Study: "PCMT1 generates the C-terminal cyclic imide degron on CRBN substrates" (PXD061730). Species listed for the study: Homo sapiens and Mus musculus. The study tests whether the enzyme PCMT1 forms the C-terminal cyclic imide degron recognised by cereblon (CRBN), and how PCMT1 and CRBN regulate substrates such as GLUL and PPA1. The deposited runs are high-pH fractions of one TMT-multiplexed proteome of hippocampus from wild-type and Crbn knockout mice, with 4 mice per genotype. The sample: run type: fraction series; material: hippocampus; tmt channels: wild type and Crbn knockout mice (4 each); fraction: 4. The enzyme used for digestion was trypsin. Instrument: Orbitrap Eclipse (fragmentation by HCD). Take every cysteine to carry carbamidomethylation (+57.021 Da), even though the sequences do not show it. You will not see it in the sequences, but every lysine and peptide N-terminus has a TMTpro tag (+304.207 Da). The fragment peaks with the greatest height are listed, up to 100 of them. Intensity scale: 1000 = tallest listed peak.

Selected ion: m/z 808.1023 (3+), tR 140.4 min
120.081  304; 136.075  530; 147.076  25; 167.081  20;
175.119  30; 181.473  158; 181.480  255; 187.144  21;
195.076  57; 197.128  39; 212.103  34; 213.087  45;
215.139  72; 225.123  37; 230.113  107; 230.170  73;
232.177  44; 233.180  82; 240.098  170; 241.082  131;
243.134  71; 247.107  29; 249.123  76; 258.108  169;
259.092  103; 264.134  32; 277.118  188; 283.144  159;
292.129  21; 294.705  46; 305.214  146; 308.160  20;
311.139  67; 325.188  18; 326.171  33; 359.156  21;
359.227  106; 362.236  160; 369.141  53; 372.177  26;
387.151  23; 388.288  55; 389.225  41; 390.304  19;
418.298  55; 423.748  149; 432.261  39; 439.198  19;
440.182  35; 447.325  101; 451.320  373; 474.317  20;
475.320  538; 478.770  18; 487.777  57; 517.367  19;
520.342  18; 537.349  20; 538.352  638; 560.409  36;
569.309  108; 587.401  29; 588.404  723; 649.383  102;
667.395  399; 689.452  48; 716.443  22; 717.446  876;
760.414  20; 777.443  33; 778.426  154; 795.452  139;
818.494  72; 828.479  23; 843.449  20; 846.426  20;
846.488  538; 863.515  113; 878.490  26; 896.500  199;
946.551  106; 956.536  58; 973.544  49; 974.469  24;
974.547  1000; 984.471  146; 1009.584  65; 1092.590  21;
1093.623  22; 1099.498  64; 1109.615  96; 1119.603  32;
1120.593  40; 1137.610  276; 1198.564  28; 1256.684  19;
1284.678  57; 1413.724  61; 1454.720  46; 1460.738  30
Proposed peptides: {"GLLEEQYFELTQESK": "60%", "GILEEQYFELTQESK": "40%"}
Fragment matches under the best match: 120.08 is immonium F, 136.08 is immonium Y, 187.14 is LT-CO internal, 197.13 is LT-H2O internal, 212.10 is TQ-H2O internal, 215.14 is LT internal, 225.12 is LE-H2O internal, 230.11 is TQ internal, 240.10 is EQ-H2O internal, 241.08 is EE-H2O internal, 243.13 is LE internal, 249.12 is FE-CO internal, 258.11 is EQ internal, 259.09 is EE internal, 264.13 is QY-CO internal, 277.12 is FE internal, 283.14 is YF-CO internal, 292.13 is QY internal, 305.21 is cleaved tag, 311.14 is YF internal, 359.16 is TQE internal, 362.24 is b1+, 369.14 is EEQ-H2O internal, 372.18 is LEE internal, 387.15 is EEQ internal, 389.23 is y4-H2O++, 439.20 is QYF internal, 440.18 is YFE internal, 447.33 is a2+, 451.32 is y1+, 475.32 is b2+, 520.34 is y2-H2O+, 538.35 is y2+, 560.41 is a3+, 588.40 is b3+, 649.38 is y3-H2O+, 667.40 is y3+, 689.45 is a4+, 717.45 is b4+, 777.44 is y4-H2O+, 778.43 is y4-NH3+, 795.45 is y4+, 818.49 is a5+, 828.48 is b5-H2O+, 846.49 is b5+, 878.49 is y5-H2O+, 896.50 is y5+, 946.55 is a6+, 956.54 is b6-H2O+, 974.55 is b6+, 1009.58 is y6+, 1109.62 is a7+, 1119.60 is b7-H2O+, 1120.59 is b7-NH3+, 1137.61 is b7+, 1256.68 is a8+, 1284.68 is b8+, 1413.72 is b9+